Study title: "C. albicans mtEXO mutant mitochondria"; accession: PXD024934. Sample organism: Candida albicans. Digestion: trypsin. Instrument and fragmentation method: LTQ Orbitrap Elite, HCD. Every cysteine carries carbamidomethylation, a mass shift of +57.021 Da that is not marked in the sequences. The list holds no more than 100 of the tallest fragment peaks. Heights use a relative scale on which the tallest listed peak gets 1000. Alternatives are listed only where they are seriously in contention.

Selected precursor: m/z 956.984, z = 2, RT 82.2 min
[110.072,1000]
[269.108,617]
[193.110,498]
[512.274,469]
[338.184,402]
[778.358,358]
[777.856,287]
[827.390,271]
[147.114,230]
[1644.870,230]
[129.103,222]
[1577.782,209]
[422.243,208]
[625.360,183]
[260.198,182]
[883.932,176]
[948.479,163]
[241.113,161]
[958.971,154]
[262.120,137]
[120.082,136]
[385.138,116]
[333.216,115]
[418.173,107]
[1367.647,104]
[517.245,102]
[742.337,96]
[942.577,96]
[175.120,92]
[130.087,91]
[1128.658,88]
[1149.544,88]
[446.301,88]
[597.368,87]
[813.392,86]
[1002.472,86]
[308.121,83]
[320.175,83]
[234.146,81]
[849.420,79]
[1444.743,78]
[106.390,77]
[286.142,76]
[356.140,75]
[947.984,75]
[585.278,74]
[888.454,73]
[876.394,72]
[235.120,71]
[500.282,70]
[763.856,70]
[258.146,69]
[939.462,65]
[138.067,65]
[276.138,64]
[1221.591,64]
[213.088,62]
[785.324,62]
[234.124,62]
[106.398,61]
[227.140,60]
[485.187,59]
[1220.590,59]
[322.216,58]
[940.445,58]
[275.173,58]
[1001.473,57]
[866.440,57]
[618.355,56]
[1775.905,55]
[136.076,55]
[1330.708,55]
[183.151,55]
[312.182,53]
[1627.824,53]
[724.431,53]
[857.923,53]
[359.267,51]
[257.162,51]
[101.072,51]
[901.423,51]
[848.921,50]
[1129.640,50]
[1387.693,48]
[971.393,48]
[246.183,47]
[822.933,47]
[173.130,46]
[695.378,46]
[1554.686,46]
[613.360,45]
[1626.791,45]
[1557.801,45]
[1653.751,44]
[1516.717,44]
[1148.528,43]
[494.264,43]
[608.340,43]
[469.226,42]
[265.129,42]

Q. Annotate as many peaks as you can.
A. y1 (147.114) | y2 (260.198) | y3 (359.267) | y8 (942.577) | y12 (1330.708) | y13 (1444.743) | y15 (1644.870) | y15++ (822.933) | y16 (1775.905) | y16++ (888.454) | b2 (269.108) | b3 (356.140) | b4 (469.226) | b7 (785.324) | b9 (971.393) | b13++ (742.337) | b14++ (777.856) | b15++ (827.390) | b16++ (883.932) | y1-H2O (129.103) | y1-NH3 (130.087) | y15-NH3 (1627.824) | a2 (241.113) | prec-H2O++ (947.984) | prec-NH3++ (948.479) | imm H (110.072) | b14++ isotope (778.358)

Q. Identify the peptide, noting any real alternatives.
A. HMSLNSDADRIENAVLK - very high

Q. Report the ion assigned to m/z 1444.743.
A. m/z 1444.743 is y13: the last 13 residues (NSDADRIENAVLK), charge 1+.

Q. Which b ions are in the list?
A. b2, b3, b4, b7, b9, b13, b14, b15 and b16.

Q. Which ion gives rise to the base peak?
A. Peak m/z 110.072 -> imm H: the immonium ion of histidine.